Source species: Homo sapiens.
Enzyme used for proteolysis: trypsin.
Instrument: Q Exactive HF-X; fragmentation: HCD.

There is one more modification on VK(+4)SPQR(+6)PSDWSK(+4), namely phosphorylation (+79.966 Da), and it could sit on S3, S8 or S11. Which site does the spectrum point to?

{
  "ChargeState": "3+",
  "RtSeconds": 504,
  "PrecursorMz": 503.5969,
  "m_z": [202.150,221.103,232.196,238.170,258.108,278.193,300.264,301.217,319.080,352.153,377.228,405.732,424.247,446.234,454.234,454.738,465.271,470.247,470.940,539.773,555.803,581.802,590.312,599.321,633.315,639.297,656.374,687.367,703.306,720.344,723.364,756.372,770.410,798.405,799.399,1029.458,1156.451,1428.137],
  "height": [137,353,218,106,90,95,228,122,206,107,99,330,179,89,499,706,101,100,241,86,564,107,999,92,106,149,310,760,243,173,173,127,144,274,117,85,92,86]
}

A fit to y9++ at 555.803 and y6 at 723.364 is obtained with S3 and not with S8. Take y3 at 424.247, y9++ at 555.803 and y6 at 723.364: this evidence fits S3 and not S11. Modification site S3, peptide VK(+4)S(ph)PQR(+6)PSDWSK(+4).

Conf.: 0.99
Annotation:
232.196	b2
238.170	y2
301.217	b3-H3PO4
424.247	y3
470.940	precursor-H3PO4+++
555.803	y9++
590.312	y10-H3PO4++
639.297	y10++
656.374	y11-H3PO4++
723.364	y6